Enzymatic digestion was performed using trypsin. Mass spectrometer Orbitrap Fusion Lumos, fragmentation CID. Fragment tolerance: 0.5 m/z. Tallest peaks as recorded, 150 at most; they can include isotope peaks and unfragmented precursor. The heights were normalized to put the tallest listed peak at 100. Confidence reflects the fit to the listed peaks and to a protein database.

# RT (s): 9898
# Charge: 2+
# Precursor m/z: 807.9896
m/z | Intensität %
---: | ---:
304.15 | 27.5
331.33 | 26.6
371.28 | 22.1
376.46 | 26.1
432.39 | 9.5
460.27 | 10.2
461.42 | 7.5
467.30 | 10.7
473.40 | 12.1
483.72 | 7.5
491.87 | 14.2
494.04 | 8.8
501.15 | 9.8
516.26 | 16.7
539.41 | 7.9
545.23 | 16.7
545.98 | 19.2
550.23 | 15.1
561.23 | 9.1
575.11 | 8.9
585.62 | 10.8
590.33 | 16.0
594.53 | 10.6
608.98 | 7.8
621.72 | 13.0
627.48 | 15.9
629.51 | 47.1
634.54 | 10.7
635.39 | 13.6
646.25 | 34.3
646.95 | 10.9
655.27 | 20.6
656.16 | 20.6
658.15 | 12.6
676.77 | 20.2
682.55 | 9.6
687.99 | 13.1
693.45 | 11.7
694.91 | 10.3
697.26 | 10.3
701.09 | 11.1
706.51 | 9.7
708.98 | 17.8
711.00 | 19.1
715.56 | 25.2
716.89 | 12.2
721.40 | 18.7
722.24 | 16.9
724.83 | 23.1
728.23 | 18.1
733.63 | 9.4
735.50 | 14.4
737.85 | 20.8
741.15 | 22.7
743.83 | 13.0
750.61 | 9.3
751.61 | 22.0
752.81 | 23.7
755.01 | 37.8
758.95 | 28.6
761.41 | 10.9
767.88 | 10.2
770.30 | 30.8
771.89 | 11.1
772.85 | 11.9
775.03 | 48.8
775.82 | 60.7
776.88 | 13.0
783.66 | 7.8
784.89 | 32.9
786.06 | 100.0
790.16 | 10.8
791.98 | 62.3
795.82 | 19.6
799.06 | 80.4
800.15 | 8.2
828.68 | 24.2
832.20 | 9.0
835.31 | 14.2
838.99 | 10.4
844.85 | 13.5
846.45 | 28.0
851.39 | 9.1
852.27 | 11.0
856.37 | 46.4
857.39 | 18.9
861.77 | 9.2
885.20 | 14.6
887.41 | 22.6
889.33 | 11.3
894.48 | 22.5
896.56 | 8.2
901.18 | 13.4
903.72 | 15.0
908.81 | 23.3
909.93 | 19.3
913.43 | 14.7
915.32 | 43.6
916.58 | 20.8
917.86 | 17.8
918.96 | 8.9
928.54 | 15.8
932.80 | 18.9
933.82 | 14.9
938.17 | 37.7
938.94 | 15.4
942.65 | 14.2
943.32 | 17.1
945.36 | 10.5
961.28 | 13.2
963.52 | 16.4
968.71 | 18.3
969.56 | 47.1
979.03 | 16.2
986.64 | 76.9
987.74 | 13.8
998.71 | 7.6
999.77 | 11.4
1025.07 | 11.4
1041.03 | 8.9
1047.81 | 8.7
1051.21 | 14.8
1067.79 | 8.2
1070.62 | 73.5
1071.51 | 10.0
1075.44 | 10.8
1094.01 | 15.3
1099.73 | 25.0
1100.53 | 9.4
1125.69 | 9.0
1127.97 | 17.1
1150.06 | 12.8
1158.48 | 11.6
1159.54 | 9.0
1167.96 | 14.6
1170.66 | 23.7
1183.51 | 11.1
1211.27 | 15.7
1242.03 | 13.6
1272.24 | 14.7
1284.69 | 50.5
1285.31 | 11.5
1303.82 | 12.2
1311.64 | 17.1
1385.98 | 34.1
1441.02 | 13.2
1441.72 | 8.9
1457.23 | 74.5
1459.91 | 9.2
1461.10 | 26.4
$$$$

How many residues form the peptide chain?
It contains 13 residues.

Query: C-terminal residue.
Arginine, R.

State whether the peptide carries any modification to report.
Yes, namely a TMT 6/10/11-plex tag on the N-terminus.

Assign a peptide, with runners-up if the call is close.
1) [TMT6plex]-TTLTLQVIAAAQR, 99%

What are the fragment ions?
331.33 is b1 | 432.39 is b2 | 516.26 is y5 | 545.23 is b3 | 629.51 is y6 | 646.25 is b4 | 799.06 is prec-H2O²⁺ | 856.37 is y8 | 857.39 is y8 iso1 | 887.41 is b6 | 969.56 is y9 | 986.64 is b7 | 987.74 is b7 iso1 | 1070.62 is y10 | 1071.51 is y10 iso1 | 1099.73 is b8 | 1170.66 is b9 | 1284.69 is y12

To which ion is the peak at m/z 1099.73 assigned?
The ion observed at m/z 1099.73 is b8. It represents the first 8 residues (TTLTLQVI), charge 1+.

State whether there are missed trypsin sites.
Zero.

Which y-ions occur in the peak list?
y5, y6, y8, y9, y10 and y12.

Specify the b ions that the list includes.
b1, b2, b3, b4, b6, b7, b8 and b9.